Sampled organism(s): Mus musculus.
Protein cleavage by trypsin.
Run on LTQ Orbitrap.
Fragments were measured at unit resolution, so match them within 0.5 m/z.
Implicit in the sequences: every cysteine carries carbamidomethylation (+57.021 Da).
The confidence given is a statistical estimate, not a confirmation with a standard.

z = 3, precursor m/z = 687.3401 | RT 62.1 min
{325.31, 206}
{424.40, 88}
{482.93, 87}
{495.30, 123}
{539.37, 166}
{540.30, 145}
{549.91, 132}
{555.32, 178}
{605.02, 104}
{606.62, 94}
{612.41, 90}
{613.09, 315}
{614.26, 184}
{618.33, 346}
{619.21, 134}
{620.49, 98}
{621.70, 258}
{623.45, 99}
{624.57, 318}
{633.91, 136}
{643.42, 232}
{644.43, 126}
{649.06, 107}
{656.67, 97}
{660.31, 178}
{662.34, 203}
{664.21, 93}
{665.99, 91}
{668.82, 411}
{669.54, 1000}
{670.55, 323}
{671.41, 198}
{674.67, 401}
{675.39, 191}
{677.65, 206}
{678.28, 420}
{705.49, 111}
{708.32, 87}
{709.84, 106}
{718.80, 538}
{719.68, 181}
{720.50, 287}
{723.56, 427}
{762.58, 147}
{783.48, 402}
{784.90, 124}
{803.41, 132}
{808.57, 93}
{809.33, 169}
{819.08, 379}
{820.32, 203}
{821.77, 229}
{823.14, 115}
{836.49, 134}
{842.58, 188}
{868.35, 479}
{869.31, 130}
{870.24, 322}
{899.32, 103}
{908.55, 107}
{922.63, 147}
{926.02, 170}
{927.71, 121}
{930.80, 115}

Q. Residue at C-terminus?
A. K, lysine.

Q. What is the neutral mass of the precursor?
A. M = (m/z − 1.00728) × 3 = 2058.998 Da.

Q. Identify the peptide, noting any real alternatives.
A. ALHEQEIDCQLVEAVDGK[Label:13C(6)], probability 99%

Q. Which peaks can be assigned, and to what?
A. {"325.31": "y3", "424.40": "y4", "482.93": "y9++", "495.30": "y5", "613.09": "b10++", "624.57": "y6", "669.54": "b11++", "718.80": "b12++", "723.56": "y7", "783.48": "b13++", "819.08": "b14++", "836.49": "y8", "868.35": "b15++", "870.24": "y15++", "926.02": "b16++"}